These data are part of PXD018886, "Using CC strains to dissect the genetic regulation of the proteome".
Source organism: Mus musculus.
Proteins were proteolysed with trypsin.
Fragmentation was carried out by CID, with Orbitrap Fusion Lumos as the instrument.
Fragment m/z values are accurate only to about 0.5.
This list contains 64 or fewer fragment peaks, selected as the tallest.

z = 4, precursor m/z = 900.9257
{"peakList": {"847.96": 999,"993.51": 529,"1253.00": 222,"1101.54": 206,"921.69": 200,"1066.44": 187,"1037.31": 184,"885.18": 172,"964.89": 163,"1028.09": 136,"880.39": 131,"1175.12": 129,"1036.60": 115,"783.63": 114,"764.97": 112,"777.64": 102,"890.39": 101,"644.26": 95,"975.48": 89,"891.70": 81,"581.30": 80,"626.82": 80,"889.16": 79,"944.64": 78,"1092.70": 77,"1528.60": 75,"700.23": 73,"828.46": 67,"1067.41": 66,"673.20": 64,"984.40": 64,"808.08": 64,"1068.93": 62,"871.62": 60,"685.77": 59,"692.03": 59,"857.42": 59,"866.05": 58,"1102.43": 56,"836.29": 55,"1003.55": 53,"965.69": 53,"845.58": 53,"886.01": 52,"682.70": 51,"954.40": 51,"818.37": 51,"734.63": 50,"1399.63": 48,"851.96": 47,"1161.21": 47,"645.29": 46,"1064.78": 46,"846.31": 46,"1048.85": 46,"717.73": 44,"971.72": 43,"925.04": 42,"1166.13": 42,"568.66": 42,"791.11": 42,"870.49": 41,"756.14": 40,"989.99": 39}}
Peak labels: b4 = 644.26; b4 13C = 645.29; b10++ = 764.97; y5-H2O = 818.37; y5 = 836.29; y12++ = 847.96; b13++ = 880.39; y13++ = 921.69; y14++ = 964.89; y15++ = 993.51; y16-H2O++ = 1028.09; y16++ = 1037.31; b7 = 1066.44; b7 13C = 1067.41; y17++ = 1101.54; y18++ = 1175.12; b9 = 1399.63
ID: [+229.1629]-VSEVFDC[+57.0215]WFESGSM[+15.9949]PYAQVHYPFESK[+229.1629], 99%
Cleavages seen: 10 of 25
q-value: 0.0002
Measured neutral mass: 3599.674 Da
Order not fixed by the main ion series: V1-V4, F5-C7, P15-Y21, P22-K26